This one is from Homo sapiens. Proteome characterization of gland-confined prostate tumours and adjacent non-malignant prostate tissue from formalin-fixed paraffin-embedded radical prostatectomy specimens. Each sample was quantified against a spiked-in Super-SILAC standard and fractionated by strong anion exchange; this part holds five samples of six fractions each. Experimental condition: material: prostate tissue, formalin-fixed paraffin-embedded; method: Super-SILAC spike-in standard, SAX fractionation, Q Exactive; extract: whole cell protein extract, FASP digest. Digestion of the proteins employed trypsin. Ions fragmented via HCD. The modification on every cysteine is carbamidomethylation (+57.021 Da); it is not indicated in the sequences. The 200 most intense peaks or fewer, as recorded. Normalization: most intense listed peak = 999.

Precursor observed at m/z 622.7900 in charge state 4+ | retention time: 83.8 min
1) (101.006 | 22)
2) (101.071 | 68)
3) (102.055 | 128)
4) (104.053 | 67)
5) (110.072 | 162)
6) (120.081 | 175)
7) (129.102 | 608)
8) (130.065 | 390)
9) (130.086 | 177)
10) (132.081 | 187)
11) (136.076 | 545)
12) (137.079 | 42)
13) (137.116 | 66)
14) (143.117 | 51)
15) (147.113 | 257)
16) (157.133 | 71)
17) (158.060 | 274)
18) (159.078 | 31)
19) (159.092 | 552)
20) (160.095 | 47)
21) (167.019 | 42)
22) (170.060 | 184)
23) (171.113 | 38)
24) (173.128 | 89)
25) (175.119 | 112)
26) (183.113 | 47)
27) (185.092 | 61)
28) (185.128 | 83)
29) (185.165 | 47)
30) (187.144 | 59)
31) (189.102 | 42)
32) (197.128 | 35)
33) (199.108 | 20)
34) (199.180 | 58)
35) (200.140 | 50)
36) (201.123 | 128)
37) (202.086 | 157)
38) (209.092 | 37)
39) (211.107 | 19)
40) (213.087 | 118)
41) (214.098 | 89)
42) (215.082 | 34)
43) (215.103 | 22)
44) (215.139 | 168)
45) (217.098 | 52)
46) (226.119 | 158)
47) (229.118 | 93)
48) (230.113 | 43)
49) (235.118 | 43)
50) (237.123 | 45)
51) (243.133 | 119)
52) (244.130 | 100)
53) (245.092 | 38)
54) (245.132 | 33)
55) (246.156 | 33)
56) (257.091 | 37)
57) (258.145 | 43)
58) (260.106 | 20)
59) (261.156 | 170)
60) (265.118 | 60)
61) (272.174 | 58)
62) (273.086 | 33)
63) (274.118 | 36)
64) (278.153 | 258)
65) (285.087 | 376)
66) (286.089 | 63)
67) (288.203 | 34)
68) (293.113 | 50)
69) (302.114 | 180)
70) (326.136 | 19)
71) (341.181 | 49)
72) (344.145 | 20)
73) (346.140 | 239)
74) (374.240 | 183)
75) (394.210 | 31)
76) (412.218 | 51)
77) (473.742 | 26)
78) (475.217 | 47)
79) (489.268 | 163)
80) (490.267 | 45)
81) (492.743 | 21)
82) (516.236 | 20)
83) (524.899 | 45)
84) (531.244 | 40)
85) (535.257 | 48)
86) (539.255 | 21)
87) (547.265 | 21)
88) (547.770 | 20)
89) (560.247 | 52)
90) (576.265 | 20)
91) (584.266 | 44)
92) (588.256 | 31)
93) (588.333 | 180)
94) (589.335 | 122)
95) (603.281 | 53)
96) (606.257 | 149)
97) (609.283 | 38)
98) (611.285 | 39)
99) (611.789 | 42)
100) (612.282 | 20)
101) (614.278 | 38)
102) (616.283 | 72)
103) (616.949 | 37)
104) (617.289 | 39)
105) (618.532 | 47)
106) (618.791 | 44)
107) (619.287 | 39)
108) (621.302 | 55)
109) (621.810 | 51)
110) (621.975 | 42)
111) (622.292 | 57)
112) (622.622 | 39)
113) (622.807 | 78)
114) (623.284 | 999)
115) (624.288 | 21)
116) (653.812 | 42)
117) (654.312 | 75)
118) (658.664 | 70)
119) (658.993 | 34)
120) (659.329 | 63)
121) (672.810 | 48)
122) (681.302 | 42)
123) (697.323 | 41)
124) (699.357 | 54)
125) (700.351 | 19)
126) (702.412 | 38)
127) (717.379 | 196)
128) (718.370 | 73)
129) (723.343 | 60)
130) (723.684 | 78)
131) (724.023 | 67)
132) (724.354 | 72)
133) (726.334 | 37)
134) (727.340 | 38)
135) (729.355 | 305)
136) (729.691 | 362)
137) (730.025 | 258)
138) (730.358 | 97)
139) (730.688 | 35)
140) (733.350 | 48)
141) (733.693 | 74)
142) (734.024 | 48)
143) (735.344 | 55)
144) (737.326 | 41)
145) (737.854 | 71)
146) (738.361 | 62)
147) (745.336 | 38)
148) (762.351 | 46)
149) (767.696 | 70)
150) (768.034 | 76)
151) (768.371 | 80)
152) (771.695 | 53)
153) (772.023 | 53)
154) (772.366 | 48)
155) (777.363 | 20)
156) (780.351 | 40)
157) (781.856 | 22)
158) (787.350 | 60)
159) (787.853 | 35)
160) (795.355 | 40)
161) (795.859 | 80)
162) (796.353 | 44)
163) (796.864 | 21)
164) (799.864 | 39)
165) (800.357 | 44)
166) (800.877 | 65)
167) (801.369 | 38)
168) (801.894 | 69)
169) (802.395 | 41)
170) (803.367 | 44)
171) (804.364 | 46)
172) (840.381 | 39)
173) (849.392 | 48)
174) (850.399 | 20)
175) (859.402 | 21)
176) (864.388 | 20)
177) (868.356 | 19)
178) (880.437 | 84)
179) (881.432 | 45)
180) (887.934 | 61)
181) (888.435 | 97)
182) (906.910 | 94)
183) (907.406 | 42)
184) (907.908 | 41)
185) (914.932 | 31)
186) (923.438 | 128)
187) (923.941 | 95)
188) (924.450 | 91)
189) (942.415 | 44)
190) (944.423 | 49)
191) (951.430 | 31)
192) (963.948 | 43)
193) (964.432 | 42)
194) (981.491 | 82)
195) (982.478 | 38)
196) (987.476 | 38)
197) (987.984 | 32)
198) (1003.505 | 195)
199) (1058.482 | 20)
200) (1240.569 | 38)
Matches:
* WDPDKAGDKPHMQTYEVDLNK with an M+1 precursor (90%)
Explained intensity: 41% | Backbone bonds with an ion: 15 of 20 | Taxon: Homo sapiens | Neutral mass: 2487.131 Da (M+1 peak) | Order not shown by the fragments: P3-D4, G7-D8, P10-Q13
Fragment ions: 147.113 y1 | 261.156 y2 | 374.240 y3 | 489.268 y4 | 588.333 y5 | 717.379 y6 | 880.437 y7 | 981.491 y8 | 737.854 y12++ | 801.894 y13++ | 887.934 y15++ | 923.438 y16++ | 658.664 y17+++ | 729.355 y19+++ | 547.265 y19++++ | 767.696 y20+++ | 302.114 b2 | 804.364 b14++ | 129.102 y1-H2O | 130.086 y1-NH3 | 244.130 y2-NH3 | 699.357 y6-H2O | 700.351 y6-NH3 | 611.789 y10-H2O++ | 914.932 y16-NH3++ | 868.356 b8-NH3 | 681.302 b12-NH3++ | 745.336 b13-NH3++ | 795.355 b14-H2O++ | 795.859 b14-NH3++ | 274.118 a2 | 326.136 int EVD-H2O | 341.181 int PDK | 344.145 int EVD | 412.218 int PDKA | 584.266 int PDKAGD | 101.071 imm. Q | 102.055 imm. E | 104.053 imm. M | 110.072 imm. H | 136.076 imm. Y | 159.092 imm. W | 137.079 imm. Y 13C | 160.095 imm. W 13C | 245.132 y2-NH3 13C | 490.267 y4 13C | 589.335 y5 13C | 658.993 y17+++ 13C | 659.329 y17+++ 13C2 | 729.691 y19+++ 13C | 730.025 y19+++ 13C2 | 730.358 y19+++ 13C3 | 738.361 y12++ 13C | 768.034 y20+++ 13C | 768.371 y20+++ 13C2 | 802.395 y13++ 13C | 888.435 y15++ 13C | 923.941 y16++ 13C | 924.450 y16++ 13C2